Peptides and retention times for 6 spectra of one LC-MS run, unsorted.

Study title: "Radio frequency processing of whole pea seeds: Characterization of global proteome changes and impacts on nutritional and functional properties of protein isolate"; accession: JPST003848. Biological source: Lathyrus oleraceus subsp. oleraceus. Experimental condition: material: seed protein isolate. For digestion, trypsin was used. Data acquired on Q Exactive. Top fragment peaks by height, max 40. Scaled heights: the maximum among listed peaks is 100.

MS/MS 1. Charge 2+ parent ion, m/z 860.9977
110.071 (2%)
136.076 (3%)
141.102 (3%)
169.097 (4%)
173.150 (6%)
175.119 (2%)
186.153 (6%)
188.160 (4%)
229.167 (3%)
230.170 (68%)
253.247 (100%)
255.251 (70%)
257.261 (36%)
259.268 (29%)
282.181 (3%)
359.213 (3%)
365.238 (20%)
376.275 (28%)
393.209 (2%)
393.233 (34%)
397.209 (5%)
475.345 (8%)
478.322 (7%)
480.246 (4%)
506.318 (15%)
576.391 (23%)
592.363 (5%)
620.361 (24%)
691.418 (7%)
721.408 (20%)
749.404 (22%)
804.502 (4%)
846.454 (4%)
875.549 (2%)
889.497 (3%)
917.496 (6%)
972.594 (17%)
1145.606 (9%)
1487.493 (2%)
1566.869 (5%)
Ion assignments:
y1 376.275
y2 475.345
y3 576.391
y4 691.418
y5 804.502
y6 875.549
y7 972.594
b1 393.233
b2 506.318
b3 620.361
b4 749.404
b5 846.454
b6 917.496
b8 1145.606
a1 365.238
a2 478.322
a3 592.363
a4 721.408
a6 889.497
int PAL 282.181
int PALD 397.209
imm. Y 136.076
tag ion 230.170
Possible peptides:
#1 [+229.1629]-YLNEPALDTVK[+229.1629] | 99%
Recorded at 56.2 min

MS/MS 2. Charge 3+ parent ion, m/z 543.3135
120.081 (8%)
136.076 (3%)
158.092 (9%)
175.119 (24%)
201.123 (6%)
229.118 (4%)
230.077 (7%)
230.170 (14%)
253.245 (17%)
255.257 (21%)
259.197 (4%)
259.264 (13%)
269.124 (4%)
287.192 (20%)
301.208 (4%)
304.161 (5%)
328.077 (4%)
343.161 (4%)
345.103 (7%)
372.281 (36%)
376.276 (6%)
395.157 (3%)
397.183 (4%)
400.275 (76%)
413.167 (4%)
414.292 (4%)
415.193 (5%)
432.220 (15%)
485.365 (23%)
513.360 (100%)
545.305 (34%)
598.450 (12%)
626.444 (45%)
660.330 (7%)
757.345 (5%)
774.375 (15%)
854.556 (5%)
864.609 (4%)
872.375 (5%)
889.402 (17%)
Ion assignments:
y1 175.119
y2 304.161
y3 432.220
y4 545.305
y5 660.330
y6 774.375
y7 889.402
b1 287.192
b2 400.275
b3 513.360
b4 626.444
b6 854.556
y1-17 158.092
y3-17 415.193
y6-17 757.345
y7-17 872.375
a1 259.197
a2 372.281
a3 485.365
a4 598.450
int LD-28 201.123
int LD 229.118
int DN 230.077
int LDN 343.161
int DND 345.103
tag ion 230.170
Possible peptides:
#1 [+229.1629]-GLLLLDNDIQER | 99%
Recorded at 65.4 min

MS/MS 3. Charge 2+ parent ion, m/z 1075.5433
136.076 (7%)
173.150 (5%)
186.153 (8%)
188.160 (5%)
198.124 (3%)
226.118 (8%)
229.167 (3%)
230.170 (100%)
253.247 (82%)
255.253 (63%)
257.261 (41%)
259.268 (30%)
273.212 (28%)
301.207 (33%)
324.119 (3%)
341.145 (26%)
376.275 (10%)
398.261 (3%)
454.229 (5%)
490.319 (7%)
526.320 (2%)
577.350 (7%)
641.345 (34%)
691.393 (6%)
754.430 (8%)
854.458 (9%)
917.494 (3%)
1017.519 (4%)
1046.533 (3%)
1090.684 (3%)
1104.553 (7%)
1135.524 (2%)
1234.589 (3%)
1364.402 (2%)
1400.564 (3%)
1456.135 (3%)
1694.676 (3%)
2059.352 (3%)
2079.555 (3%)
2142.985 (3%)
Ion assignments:
y1 376.275
y2 490.319
y3 577.350
y4 691.393
y5 854.458
y6 1017.519
y7 1104.553
b1 301.207
b2 398.261
b3 526.320
b4 641.345
b5 754.430
b6 917.494
b7 1046.533
a1 273.212
int PQD 341.145
int PQDL 454.229
imm. Y 136.076
tag ion 230.170
Possible peptides:
#1 [+229.1629]-APQDLYESYYNSNK[+229.1629] | 99%
Recorded at 53.7 min

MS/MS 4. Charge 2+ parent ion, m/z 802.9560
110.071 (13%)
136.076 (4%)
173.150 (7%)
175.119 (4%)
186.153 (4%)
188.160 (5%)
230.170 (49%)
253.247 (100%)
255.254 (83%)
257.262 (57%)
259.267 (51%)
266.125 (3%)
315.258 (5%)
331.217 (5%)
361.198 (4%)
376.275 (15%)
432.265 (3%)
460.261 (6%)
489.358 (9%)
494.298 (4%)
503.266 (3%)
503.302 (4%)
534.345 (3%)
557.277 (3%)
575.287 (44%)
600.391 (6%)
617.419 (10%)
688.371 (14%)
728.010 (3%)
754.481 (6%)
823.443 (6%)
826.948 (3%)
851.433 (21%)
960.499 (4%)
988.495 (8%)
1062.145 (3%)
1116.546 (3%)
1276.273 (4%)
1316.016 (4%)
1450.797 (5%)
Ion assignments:
y1 376.275
y2 489.358
y3 617.419
y4 754.481
b1 331.217
b2 460.261
b3 575.287
b4 688.371
b5 851.433
b6 988.495
b7 1116.546
y3-17 600.391
b3-18 557.277
a2 432.265
a5 823.443
a6 960.499
imm. H 110.071
imm. Y 136.076
tag ion 230.170
Possible peptides:
#1 [+229.1629]-TEDLYHQLK[+229.1629] | 99%
Recorded at 43.8 min

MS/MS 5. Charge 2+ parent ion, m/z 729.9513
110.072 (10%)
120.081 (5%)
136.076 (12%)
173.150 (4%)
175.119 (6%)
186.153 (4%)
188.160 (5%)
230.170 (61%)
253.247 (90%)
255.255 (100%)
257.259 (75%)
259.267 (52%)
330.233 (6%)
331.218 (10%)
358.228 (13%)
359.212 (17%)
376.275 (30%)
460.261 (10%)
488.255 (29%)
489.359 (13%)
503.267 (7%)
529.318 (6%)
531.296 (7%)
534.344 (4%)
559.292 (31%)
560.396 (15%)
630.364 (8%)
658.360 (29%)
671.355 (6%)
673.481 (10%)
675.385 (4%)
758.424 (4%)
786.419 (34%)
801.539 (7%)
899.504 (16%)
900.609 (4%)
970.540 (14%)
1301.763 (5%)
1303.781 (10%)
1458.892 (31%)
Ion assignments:
y1 376.275
y2 489.359
y3 560.396
y4 673.481
y5 801.539
y6 900.609
b1 359.212
b2 488.255
b3 559.292
b4 658.360
b5 786.419
b6 899.504
b7 970.540
a1 331.218
a2 460.261
a3 531.296
a4 630.364
a5 758.424
precursor 1458.892
tag ion 230.170
Possible peptides:
#1 [+229.1629]-EEAVQLALK[+229.1629] | 99%
Recorded at 54.3 min

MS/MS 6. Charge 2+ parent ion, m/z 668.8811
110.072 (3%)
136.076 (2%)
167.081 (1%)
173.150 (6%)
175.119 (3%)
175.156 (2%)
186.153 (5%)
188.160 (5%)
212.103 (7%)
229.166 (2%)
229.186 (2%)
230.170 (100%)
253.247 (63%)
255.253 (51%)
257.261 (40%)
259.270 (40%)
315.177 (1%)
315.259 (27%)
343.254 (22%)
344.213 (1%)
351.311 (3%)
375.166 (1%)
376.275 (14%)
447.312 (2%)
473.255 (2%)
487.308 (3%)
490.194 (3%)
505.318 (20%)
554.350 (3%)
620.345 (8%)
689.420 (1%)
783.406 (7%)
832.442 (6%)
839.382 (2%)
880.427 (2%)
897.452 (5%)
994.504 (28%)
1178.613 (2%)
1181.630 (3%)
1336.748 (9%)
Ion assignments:
y1 376.275
y2 505.318
y3 620.345
y4 783.406
y5 897.452
y6 994.504
b1 343.254
b3 554.350
b5 832.442
y2-18 487.308
y5-17 880.427
a1 315.259
precursor 1336.748
int PNY 375.166
int PNYD 490.194
imm. Y 136.076
tag ion 230.170
Possible peptides:
#1 [+229.1629]-LPNYDEK[+229.1629] | 99%
Recorded at 42.8 min